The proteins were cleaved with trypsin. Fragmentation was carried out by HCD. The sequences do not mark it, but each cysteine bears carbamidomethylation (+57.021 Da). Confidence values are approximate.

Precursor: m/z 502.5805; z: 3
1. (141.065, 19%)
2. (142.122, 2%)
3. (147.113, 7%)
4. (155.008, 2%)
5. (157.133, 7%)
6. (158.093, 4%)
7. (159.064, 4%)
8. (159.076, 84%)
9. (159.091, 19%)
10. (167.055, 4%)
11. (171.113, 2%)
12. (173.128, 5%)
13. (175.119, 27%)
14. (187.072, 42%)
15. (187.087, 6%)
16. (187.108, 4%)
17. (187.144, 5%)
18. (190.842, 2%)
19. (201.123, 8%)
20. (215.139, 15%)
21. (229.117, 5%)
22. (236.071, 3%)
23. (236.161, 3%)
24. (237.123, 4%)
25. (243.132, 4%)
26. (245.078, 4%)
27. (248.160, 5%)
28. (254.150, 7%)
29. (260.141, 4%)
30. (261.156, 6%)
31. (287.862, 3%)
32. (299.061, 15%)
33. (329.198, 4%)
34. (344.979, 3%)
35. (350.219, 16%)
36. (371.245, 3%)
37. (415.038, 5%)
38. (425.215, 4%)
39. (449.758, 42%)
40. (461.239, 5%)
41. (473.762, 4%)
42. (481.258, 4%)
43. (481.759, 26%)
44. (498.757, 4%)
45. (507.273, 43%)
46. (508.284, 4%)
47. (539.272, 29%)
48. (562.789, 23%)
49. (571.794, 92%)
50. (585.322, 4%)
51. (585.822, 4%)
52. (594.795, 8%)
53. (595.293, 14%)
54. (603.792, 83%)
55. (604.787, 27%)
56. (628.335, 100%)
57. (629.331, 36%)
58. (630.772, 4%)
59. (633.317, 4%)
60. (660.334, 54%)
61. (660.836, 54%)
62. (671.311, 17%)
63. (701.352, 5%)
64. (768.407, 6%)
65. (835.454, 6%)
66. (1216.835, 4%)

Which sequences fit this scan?
DALEDLEREM(+15.99)IR
Estimated confidence: secure, 99%

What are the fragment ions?
y1 (175.119); y6^2 (425.215); y7^2 (481.759); y8^2 (539.272); y9^2 (603.792); y10^2 (660.334); b2 (187.072); y1-NH3 (158.093); y7-CH4SO^2 (449.758); y8-CH4SO^2 (507.273); y9-CH4SO^2 (571.794); y10-CH4SO^2 (628.335); a2 (159.076); y10^2 M+1 (660.836)

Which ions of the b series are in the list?
b2.

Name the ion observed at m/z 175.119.
m/z 175.119, ion y1, the last residue (R), charge 1+.

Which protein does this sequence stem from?
Nitrogen fixation protein NifA (AZI86_05865, A0A150WQ67, Bdellovibrio bacteriovorus), residues 467 to 478 (other genes whose proteins hold it: 3).

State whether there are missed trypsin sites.
1; cleavage was missed after R8.